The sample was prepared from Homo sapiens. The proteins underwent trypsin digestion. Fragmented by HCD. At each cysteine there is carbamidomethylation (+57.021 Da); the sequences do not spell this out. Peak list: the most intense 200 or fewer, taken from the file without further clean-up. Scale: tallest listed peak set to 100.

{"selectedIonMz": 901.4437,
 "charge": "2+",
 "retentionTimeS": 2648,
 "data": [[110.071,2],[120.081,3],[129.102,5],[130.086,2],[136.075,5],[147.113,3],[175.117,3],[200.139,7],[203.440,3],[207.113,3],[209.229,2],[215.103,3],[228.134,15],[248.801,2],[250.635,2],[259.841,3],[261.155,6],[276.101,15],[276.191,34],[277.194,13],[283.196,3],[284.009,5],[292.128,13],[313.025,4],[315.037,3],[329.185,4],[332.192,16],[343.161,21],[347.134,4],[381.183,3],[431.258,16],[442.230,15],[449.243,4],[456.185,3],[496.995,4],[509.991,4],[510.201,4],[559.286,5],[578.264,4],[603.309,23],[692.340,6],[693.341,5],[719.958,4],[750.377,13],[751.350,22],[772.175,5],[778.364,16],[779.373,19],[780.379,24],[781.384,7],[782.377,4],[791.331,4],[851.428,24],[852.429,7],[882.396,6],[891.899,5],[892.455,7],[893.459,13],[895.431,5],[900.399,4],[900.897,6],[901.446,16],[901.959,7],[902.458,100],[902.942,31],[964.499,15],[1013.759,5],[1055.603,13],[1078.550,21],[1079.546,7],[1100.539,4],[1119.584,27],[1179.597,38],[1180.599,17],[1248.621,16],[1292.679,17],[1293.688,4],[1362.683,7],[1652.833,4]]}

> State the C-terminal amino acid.
K, that is, lysine.

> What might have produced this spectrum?
1. YAGM[+15.9949]ALTNLTFGDVANK	99%

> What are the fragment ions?
1179.597 y11, 851.428 y8, 603.309 y6, 1078.550 y10, 343.161 int GDVA, 1180.599 y11 iso1, 1292.679 y12, 901.446 p²⁺, 332.192 y3, 431.258 y4, 964.499 y9, 276.101 int AGM[+15.9949], 292.128 b3, 750.377 y7, 852.429 y8 iso1, 1079.546 y10 iso1, 261.155 y2, 559.286 b6-CH4SO, 129.102 y1-H2O, 136.075 immonium Y, 510.201 b5, 1293.688 y12 iso1, 120.081 immonium F, 147.113 y1, 207.113 a2, 130.086 y1-NH3

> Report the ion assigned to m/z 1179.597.
The annotation at m/z 1179.597 is y11, which stands for the last 11 residues (TNLTFGDVANK), charge 1+.

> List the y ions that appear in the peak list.
y1, y2, y3, y4, y6, y7, y8, y9, y10, y11 and y12.

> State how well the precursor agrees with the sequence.
Error in ppm: +0.7 (calculated m/z 901.4431).

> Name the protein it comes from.
Adenomatous polyposis coli protein (APC, P25054), residues 500 to 516.